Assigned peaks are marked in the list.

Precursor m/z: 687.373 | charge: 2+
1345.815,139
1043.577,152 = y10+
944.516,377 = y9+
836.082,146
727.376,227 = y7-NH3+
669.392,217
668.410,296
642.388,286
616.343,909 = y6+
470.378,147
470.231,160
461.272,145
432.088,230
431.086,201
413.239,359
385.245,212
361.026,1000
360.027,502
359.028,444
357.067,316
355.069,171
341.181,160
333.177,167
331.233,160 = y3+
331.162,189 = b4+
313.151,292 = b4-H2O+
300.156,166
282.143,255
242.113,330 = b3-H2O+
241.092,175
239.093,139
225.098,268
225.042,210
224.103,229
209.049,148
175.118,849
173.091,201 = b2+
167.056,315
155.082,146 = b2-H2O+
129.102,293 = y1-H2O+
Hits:
1. ATSAVTVQPGMALK, probability 0.90
Elemental formula: C59H104N16O19S
Share of listed intensity explained: 29%
Protein: PilZ domain-containing protein (NITMOv2_4824, A0A0K2GKP4)
Protein positions: 55-68
Taxon: Nitrospira moscoviensis
Precursor neutral mass: 1372.731 Da
Order taken from the database: A1-T2, S3-A4, T6-Q8, P9-M11, A12-K14

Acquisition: Organism: Nitrospira moscoviensis. Conditions of this sample: run type: fraction series; strain: M-1; genome: NZ_CP011801.1; material: cells; medium: NOB mineral salts medium with nitrite; setting: membrane bioreactor, steady state; extract: soluble protein fraction, high pH reversed-phase fractionated; fraction: high pH fraction 5. The proteins were cleaved with trypsin. Instrument for these spectra: Q Exactive.